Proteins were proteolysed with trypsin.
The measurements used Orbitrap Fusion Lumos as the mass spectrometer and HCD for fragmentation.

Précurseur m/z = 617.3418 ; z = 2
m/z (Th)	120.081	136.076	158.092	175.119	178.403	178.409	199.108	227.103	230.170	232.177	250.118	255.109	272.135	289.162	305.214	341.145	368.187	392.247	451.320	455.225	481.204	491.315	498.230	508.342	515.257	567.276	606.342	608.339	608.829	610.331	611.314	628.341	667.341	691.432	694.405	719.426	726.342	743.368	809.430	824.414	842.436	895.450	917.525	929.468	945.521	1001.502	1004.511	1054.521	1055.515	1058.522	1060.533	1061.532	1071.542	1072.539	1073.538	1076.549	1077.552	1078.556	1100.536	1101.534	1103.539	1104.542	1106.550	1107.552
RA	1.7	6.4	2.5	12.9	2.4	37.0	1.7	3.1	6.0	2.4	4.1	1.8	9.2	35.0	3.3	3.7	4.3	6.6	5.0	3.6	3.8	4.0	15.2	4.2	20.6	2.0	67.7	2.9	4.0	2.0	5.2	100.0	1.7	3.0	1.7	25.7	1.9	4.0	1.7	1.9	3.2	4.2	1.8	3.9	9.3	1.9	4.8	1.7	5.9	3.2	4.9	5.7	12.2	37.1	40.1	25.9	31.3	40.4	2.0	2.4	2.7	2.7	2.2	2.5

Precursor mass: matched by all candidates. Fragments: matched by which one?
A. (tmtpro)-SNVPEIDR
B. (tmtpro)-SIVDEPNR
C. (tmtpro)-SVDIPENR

(tmtpro)-SVDIPENR, listed as C. Compare the matched b and y ions: 3 for A, 7 for B and 11 for C.

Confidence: 0.99
Fragment annotation:
175.119  y1
289.162  y2
515.257  y4
628.341  y5
743.368  y6
842.436  y7
392.247  b1
491.315  b2
606.342  b3
719.426  b4
945.521  b6
158.092  y1-NH3
272.135  y2-NH3
498.230  y4-NH3
610.331  y5-H2O
611.314  y5-NH3
726.342  y6-NH3
691.432  a4
917.525  a6
608.339  precursor-H2O^2+
608.829  precursor-NH3^2+
199.108  int PE-CO
227.103  int PE
341.145  int PEN
305.214  tag ion